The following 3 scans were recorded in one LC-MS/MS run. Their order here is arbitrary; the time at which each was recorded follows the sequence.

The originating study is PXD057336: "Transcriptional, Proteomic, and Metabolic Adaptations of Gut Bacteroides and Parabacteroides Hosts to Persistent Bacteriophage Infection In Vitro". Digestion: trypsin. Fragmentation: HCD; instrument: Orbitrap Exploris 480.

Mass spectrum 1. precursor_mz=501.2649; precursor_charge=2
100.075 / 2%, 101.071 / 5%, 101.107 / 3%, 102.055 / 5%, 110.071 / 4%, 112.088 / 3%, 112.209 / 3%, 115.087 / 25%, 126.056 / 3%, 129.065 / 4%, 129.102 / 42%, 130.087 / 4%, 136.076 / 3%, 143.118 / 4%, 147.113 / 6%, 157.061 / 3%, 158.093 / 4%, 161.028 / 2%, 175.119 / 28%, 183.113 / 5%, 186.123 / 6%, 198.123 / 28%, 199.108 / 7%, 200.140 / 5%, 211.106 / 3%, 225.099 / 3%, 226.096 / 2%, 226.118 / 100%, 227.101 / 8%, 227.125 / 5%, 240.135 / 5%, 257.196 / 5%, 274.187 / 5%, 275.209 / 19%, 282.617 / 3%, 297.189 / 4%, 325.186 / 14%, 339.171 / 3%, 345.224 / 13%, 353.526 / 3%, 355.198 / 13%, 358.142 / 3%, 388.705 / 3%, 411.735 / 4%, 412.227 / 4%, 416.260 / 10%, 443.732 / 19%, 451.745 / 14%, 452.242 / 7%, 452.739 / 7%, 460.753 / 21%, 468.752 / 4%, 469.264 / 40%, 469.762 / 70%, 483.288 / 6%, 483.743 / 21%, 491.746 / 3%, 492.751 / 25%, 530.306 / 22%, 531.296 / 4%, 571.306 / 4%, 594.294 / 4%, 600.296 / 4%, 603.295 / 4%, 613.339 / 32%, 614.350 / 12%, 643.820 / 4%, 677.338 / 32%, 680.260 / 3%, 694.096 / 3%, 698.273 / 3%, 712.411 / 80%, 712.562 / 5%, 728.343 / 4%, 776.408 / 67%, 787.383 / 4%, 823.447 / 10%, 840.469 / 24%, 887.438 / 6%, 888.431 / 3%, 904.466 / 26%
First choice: PQVM(ox)NAAVR (confident)
Marked peaks: y1+ = 175.119 | y2+ = 274.187 | y3+ = 345.224 | y4+ = 416.260 | y5+ = 530.306 | y6+ = 677.338 | y6++ = 339.171 | y7+ = 776.408 | y7++ = 388.705 | y8+ = 904.466 | y8++ = 452.739 | b2+ = 226.118 | b3+ = 325.186 | b7+ = 728.343 | y1-NH3+ = 158.093 | y6-CH4SO+ = 613.339 | y7-CH4SO+ = 712.411 | y8-CH4SO+ = 840.469 | y8-NH3+ = 887.438 | a2+ = 198.123 | a3+ = 297.189 | p-CH4SO++ = 469.264 | p-NH3++ = 492.751 | immonium Q = 101.071 | immonium R-NH3 = 112.088
Eluted at 34.0 min

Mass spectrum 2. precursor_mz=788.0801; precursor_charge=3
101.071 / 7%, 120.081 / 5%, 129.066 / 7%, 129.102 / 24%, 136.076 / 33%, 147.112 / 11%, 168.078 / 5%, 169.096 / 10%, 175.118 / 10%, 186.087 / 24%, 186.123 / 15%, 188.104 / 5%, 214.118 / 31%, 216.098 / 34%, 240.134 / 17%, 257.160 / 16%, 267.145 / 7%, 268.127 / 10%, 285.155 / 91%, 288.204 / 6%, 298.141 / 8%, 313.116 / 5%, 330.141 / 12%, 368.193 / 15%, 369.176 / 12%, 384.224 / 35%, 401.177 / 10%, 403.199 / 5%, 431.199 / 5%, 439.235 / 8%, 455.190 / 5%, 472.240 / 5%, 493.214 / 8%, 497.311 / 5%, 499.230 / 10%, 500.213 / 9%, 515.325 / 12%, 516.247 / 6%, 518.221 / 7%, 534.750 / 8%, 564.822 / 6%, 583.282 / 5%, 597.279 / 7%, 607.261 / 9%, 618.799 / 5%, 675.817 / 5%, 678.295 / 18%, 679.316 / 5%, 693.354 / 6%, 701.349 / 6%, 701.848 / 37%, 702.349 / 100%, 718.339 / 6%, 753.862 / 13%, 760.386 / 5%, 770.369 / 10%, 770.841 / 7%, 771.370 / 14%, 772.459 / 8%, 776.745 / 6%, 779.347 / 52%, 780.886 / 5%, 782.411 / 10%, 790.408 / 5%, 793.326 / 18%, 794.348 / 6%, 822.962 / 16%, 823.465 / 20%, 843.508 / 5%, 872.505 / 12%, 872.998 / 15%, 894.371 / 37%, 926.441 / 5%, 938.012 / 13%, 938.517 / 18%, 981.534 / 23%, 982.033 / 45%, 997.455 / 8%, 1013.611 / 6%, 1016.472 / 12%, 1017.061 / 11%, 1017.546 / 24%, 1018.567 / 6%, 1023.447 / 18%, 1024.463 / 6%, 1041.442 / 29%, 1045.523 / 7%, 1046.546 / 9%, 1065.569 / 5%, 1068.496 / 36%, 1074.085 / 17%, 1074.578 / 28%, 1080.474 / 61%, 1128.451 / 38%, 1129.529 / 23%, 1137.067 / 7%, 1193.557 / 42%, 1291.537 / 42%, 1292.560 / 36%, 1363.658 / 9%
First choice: TNNASMVTSSLKN(deam)AVAKEPSLAK (fairly confident)
Marked peaks: y1+ = 147.112 | y5+ = 515.325 | y7+ = 772.459 | y8+ = 843.508 | y10+ = 1013.611 | y11++ = 564.822 | y16++ = 822.962 | y17++ = 872.505 | y18++ = 938.012 | y19++ = 981.534 | y20++ = 1017.061 | y21++ = 1074.085 | b2+ = 216.098 | b3+ = 330.141 | b4+ = 401.177 | b15++ = 760.386 | y1-H2O+ = 129.102 | y5-H2O+ = 497.311 | y21-NH3++ = 1065.569 | b3-NH3+ = 313.116 | b14-H2O++ = 701.848 | a2+ = 188.104 | p-NH3+++ = 782.411 | y16++ isotope = 823.465 | y18++ isotope = 938.517 | y19++ isotope = 982.033 | y21++ isotope = 1074.578
Eluted at 54.4 min

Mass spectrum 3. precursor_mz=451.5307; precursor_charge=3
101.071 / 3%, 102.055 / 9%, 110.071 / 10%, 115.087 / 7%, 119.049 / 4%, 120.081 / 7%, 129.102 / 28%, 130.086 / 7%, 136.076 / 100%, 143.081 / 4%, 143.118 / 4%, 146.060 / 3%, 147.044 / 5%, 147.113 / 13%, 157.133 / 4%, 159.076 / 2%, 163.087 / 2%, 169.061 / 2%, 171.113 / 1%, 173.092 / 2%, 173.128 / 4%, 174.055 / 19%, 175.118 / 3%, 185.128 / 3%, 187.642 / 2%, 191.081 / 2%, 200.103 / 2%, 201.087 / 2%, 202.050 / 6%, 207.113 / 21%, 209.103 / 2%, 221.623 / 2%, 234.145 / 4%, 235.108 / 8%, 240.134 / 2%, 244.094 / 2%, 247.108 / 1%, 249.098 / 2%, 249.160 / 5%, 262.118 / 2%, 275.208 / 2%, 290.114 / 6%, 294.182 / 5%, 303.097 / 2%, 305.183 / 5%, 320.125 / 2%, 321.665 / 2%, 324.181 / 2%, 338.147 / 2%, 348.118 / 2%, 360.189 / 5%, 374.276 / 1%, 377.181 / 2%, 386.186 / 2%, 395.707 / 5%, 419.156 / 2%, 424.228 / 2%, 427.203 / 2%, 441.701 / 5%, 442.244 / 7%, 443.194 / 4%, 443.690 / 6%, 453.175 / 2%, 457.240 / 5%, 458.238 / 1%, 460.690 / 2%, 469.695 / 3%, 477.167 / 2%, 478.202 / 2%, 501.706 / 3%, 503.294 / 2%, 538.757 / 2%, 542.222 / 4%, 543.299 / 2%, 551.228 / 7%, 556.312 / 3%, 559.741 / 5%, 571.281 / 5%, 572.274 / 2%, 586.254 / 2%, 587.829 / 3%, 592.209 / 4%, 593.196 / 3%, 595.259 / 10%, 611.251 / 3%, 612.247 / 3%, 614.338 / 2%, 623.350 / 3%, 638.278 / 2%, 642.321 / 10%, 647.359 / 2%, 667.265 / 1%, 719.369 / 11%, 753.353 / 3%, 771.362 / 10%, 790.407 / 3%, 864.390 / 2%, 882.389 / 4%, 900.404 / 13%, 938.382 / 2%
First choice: YAW(diox)EEAEHASK (fairly confident)
Marked peaks: y1+ = 147.113 | y2+ = 234.145 | y3+ = 305.183 | y4+ = 442.244 | y4++ = 221.623 | y5+ = 571.281 | y6+ = 642.321 | y6++ = 321.665 | y7+ = 771.362 | y7++ = 386.186 | y8+ = 900.404 | y9++ = 559.741 | y10++ = 595.259 | b2+ = 235.108 | b3+ = 453.175 | y1-H2O+ = 129.102 | y1-NH3+ = 130.086 | y4-H2O+ = 424.228 | y7-H2O+ = 753.353 | y7-H2O++ = 377.181 | y8-H2O+ = 882.389 | y8-H2O++ = 441.701 | y10-H2O++ = 586.254 | a2+ = 207.113 | int(AS) = 159.076 | int(EA-CO) = 173.092 | int(EA) = 201.087 | int(HA) = 209.103 | int(AW(diox)-CO) = 262.118 | int(AW(diox)) = 290.114 | int(W(diox)E-CO) = 320.125 | int(AEH) = 338.147 | int(W(diox)E) = 348.118 | int(AW(diox)E) = 419.156 | immonium E = 102.055 | immonium H = 110.071 | immonium Y = 136.076
Eluted at 38.7 min